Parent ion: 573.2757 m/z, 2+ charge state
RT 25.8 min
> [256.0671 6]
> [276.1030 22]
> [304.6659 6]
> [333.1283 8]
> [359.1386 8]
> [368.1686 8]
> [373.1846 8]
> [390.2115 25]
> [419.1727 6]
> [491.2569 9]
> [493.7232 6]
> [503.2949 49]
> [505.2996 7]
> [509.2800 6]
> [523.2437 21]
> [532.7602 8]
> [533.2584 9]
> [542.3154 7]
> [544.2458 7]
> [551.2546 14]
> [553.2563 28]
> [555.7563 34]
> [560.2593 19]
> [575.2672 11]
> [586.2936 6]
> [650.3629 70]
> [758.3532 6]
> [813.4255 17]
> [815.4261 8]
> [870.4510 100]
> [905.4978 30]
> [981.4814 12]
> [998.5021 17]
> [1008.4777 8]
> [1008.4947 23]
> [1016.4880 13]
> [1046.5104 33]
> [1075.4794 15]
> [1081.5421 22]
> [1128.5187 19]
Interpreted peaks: 390.2115 y3 +NTR | 503.2949 y4 +L | 650.3629 y5 +F | 813.4255 y6 +Y | 870.4510 y7 +G | 998.5021 y8 +Q | 276.1030 b2 +M[Oxidation]Q | 333.1283 b3 +G | 373.1846 y3-NH3 | 981.4814 y8-NH3
Matches:
1. M[Oxidation]QGYFLNTR (99%)
Molecular formula: C50H76N14O15S | Cleavages seen: 6 of 8 | Observed mass: 1144.537 Da

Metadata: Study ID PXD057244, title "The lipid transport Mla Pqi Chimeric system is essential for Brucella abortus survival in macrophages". In terms of species, the sample is from Brucella abortus. Sample details: material: cell lysate; extract: Strep-tag affinity pull-down of MpcA (MagStrep XT beads). Digest: trypsin. MS instrument: timsTOF Pro.